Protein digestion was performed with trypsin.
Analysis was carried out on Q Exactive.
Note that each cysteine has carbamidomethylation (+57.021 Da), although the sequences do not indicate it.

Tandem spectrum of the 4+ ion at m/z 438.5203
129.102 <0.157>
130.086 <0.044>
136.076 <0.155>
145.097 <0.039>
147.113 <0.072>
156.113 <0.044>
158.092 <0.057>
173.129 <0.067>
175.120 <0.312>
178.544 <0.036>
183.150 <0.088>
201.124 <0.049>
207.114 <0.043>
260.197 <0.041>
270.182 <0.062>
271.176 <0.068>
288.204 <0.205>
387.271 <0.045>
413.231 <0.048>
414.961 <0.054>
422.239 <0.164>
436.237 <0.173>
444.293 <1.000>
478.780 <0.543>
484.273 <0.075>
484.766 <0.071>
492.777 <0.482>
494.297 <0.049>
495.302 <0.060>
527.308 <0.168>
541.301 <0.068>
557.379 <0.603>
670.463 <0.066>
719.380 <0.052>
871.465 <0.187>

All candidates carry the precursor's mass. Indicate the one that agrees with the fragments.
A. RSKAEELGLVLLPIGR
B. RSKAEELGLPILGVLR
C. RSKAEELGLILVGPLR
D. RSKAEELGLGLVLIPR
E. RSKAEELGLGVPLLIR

B - RSKAEELGLPILGVLR.

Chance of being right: 0.99
Peak labels:
158.092 y1-NH3
175.120 y1
270.182 internal LGV
271.176 y2-NH3
288.204 y2
387.271 y3
436.237 b8(2+)
444.293 y4
492.777 b9(2+)
541.301 b10(2+)
557.379 y5
670.463 y6
871.465 b8